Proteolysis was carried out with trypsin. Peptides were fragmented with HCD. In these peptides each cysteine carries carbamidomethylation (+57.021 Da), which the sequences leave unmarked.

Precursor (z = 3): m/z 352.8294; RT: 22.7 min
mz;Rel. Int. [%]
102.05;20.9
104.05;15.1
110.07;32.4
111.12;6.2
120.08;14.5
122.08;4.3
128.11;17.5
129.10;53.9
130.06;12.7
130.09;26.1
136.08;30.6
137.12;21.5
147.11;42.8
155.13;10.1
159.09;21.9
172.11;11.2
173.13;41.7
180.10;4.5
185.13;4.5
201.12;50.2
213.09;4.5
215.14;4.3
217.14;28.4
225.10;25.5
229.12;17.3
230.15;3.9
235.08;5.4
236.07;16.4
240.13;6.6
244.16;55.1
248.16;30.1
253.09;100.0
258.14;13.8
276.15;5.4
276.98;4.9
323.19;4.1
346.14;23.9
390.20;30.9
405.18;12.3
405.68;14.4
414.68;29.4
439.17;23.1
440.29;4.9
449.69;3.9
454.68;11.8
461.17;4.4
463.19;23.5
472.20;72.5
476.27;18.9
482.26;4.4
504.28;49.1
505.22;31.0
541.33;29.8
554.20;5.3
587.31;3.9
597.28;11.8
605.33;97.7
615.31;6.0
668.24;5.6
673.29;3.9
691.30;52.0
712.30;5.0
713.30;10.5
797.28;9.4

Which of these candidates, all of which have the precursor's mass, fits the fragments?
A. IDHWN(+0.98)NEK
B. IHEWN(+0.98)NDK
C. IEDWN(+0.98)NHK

Answer: A
b and y ions matched in the spectrum: 8 for A, 2 for B and 2 for C.

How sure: probable
Labelled peaks:
102.05 immonium E
110.07 immonium H
129.10 y1-H2O
130.09 y1-NH3
147.11 y1
159.09 immonium W
201.12 a2
229.12 b2
258.14 y2-H2O
276.15 y2
390.20 y3
405.68 y6-H2O++
414.68 y6++
439.17 internal DHW
463.19 y7-H2O++
472.20 y7++
505.22 y4
554.20 internal DHWN(+0.98)
673.29 y5-H2O
691.30 y5